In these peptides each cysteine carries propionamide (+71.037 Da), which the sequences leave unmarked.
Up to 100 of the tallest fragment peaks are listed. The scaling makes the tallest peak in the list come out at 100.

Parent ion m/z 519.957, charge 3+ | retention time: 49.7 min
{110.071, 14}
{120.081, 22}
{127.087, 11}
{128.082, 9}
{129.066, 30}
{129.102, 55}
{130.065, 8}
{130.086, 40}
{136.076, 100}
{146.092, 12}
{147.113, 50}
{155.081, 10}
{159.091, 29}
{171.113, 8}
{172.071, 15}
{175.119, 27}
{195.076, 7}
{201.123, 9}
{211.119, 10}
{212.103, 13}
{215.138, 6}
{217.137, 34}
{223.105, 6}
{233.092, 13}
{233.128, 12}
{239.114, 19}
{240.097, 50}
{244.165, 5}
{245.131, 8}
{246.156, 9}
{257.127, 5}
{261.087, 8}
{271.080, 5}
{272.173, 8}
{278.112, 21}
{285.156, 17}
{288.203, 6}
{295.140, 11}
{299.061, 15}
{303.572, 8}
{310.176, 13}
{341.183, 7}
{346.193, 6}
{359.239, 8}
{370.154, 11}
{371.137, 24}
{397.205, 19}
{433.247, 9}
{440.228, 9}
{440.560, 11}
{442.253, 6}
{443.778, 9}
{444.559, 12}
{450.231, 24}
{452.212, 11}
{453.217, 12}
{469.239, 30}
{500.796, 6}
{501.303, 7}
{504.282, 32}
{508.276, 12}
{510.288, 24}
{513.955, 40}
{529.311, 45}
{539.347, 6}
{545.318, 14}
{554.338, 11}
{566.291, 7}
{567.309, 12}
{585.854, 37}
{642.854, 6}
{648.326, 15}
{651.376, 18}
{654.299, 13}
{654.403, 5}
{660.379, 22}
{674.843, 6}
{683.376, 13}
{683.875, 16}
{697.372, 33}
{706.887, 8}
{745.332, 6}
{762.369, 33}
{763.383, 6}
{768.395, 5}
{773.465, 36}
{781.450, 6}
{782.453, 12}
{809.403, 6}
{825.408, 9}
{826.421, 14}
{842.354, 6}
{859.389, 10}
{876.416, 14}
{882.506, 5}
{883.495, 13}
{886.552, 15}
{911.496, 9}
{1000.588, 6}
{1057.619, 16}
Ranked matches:
#1 QQMLGNLLRPPYK 99%
Elemental formula: C70H116N20O18S
Calculated mass: 1556.8497 Da
Explained intensity: 50%
Species: Bos taurus
Order not shown by the fragments: none
Fragment ions:
129.102	y1-H2O
130.086	y1-NH3
136.076	immonium Y
147.113	y1
171.113	internal-LG
172.071	internal-GN
217.137	internal-ML-CO
239.114	b2-H2O
240.097	b2-NH3
245.131	internal-ML
257.127	b2
285.156	internal-LGN
310.176	y2
370.154	b3-H2O
371.137	b3-NH3
443.778	y7^2
500.796	y8^2
501.303	y8^2 iso1
504.282	y4
513.955	parent-H2O^3
529.311	y9^2
567.309	b10-H2O^2
585.854	y10^2
642.854	y11-NH3^2
651.376	y11^2
654.299	b6-H2O
660.379	y5
697.372	b12-H2O^2
706.887	y12-NH3^2
773.465	y6
886.552	y7
1000.588	y8
1057.619	y9
Likely also present: KPDQPYEWLSYK/3 at m/z 518.59, with b3 341.183, y3 397.205, b4 469.239, y4 510.288, b5 566.291, y6 825.408

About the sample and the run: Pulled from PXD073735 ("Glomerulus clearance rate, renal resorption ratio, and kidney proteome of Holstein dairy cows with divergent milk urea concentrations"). Source organism: Bos taurus. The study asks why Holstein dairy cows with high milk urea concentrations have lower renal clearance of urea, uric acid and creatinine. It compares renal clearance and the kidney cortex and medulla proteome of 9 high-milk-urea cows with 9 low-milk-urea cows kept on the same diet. Sample conditions: strain: German Holstein; material: kidney cortex and medulla; medium: total mixed ration, 15% crude protein. Digestion was done with trypsin. Data acquired on Q Exactive HF.